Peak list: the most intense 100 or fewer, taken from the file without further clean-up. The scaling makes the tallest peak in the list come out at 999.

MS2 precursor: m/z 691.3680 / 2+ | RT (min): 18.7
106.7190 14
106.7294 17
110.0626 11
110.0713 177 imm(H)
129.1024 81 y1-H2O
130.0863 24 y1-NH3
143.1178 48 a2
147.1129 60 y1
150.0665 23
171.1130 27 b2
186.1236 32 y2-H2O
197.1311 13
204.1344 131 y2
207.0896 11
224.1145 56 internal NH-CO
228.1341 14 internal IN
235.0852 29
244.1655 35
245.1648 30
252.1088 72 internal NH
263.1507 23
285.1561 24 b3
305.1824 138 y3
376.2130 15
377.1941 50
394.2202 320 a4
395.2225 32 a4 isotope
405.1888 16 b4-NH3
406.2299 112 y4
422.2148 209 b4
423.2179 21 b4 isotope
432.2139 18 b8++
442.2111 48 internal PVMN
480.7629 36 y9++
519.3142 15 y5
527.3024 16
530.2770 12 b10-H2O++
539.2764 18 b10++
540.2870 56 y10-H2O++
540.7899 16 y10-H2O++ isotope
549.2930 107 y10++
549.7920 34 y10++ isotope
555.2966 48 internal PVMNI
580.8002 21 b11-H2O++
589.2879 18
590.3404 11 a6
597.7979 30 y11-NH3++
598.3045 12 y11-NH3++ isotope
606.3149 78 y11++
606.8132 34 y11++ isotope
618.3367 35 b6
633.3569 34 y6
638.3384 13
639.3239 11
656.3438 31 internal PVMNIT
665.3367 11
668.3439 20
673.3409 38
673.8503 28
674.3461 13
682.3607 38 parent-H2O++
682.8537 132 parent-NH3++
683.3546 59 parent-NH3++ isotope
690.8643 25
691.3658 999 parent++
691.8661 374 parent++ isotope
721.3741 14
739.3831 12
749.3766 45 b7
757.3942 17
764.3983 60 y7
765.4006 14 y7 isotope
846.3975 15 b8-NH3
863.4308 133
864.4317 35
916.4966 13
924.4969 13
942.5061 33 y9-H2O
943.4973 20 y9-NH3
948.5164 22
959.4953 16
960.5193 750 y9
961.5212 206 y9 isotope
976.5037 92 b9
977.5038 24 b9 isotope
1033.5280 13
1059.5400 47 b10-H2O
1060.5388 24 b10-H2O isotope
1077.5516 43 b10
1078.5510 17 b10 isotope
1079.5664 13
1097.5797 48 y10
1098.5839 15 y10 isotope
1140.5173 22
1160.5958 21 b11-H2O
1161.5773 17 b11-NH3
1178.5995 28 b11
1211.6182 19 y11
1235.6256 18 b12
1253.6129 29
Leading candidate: GINHPVMNITTGK, 99%
Modifications: none; Chemical formula: C59H100N18O18S; Monoisotopic mass: 1380.7184 Da; Share of listed intensity explained: 87%; Backbone bonds with an ion: 10 of 12; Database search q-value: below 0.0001; Order not shown by the fragments: G1-I2, P5-V6

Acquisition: Species in the dataset: Cellulophaga lytica and Pseudosulfitobacter pseudonitzschiae. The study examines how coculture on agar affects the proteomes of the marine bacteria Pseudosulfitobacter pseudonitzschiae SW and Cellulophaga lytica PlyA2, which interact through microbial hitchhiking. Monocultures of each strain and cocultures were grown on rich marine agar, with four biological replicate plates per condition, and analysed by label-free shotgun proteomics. Experimental condition: material: cells from agar colonies; medium: RMAR agar (1.2% agar). The protease used was trypsin. The measurements used Orbitrap Exploris 480 as the mass spectrometer and HCD for fragmentation.